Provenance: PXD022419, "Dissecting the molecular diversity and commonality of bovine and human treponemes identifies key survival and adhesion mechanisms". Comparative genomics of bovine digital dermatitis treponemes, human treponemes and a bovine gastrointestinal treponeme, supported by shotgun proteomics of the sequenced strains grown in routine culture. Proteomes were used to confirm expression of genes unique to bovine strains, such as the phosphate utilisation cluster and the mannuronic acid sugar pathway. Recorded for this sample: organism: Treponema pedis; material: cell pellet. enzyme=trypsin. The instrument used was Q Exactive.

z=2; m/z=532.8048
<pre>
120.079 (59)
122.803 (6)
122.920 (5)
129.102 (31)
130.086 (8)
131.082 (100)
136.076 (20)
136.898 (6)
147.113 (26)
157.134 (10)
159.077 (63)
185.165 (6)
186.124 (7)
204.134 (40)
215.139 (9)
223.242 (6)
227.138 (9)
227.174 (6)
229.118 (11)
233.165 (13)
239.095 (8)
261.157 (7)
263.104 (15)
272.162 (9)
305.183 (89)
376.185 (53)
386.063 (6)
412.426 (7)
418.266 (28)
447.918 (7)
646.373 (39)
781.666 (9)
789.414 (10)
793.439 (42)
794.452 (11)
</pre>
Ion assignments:
| m/z | ion |
|---|---|
| 120.079 | imm(F) |
| 129.102 | y1-H2O |
| 130.086 | y1-NH3 |
| 131.082 | a2 |
| 147.113 | y1 |
| 159.077 | b2 |
| 186.124 | y2-H2O |
| 204.134 | y2 |
| 215.139 | internal LT |
| 227.174 | internal IL |
| 229.118 | internal DI |
| 263.104 | internal FD |
| 272.162 | b3 |
| 305.183 | y3 |
| 376.185 | internal LFD |
| 418.266 | y4 |
| 646.373 | y6 |
| 793.439 | y7 |
Sequence: SALFDILTGK (high, 99%)
Formula: C49H81N11O15
Calculated mass: 1063.5914 Da
Precursor error: +3.5 ppm
Backbone bonds with an ion: 7 of 9
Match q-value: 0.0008
Order not fixed by the main ion series: S1-A2, D5-I6